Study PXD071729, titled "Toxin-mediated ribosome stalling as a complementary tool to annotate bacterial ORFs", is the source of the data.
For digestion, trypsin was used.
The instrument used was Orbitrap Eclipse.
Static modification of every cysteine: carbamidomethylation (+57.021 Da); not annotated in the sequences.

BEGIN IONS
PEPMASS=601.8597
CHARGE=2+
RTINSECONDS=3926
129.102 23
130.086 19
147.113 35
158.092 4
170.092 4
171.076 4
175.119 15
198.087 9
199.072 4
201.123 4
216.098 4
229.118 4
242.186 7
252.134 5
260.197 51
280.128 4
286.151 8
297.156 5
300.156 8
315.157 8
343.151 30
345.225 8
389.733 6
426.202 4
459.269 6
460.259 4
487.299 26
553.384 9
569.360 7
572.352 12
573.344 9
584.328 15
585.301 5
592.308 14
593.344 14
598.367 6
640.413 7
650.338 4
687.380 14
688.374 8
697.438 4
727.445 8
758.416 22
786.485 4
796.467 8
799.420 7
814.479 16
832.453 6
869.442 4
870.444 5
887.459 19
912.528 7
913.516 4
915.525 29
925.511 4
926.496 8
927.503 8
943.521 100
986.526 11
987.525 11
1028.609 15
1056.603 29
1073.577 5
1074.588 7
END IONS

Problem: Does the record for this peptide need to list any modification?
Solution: Nope.

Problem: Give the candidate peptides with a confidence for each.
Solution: RLLGLSSSELK
How sure: 99%

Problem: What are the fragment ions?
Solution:
y1-H2O: 129.102
y1-NH3: 130.086
y1: 147.113
LS internal: 201.123
y2-H2O: 242.186
y2: 260.197
b5: 553.384
prec-NH3 2+: 593.344
b6: 640.413
y6: 650.338
b7: 727.445
a8: 786.485
b8-H2O: 796.467
b8: 814.479
a9: 915.525
b9-H2O: 925.511
b9-NH3: 926.496
b9-NH3 13C: 927.503
b9: 943.521
a10: 1028.609
b10: 1056.603

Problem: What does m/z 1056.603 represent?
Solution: The peak at m/z 1056.603 is b10: the first 10 residues (RLLGLSSSEL), charge 1+.